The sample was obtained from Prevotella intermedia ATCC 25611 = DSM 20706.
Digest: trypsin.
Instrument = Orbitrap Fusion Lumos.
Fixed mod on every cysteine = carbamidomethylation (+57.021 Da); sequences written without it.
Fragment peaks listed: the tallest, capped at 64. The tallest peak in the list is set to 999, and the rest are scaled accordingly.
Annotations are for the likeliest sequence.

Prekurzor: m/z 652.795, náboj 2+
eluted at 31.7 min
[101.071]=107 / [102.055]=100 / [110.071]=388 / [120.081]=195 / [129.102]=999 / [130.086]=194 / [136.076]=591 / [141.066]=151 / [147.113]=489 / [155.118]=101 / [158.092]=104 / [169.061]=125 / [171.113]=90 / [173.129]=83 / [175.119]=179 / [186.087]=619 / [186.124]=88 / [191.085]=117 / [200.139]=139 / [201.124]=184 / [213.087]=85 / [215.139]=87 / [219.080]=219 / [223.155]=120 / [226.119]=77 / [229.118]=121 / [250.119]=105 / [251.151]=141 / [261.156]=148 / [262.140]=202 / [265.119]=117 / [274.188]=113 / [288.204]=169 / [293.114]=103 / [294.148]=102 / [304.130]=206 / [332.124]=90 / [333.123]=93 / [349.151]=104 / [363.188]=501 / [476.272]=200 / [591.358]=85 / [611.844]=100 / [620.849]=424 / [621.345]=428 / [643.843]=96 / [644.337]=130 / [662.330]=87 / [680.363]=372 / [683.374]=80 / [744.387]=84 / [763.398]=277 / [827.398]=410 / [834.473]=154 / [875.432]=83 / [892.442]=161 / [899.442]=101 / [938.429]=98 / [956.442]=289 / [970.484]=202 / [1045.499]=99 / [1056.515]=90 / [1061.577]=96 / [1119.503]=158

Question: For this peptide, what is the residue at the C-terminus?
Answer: That is lysine (K).

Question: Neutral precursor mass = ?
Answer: Taking the proton mass 1.00728 off the m/z and then multiplying by 2 gives 1303.575 Da.

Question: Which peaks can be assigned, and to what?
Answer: y1 at 147.113, y2 at 262.140, y3 at 363.188, y4 at 476.272, y6 at 680.363, y7 at 827.398, y8 at 956.442, y9 at 1119.503, b2 at 186.087, b3 at 349.151, y1-H2O at 129.102, y1-NH3 at 130.086, y7-CH4SO at 763.398, y8-CH4SO at 892.442, y8-H2O at 938.429, b2-NH3 at 169.061, b3-NH3 at 332.124, a2 at 158.092, imm E at 102.055, imm F at 120.081, imm Y at 136.076

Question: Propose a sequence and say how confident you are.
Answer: ANYEM[Oxidation]GFITDK
Estimated probability: 0.99
Lower-ranked matches: none

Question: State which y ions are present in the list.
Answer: y1, y2, y3, y4, y6, y7, y8 and y9.

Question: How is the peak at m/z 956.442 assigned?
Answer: The ion at m/z 956.442 is y8, corresponding to the last 8 residues (EMGFITDK), charge 1+.

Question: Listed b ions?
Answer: b2 and b3.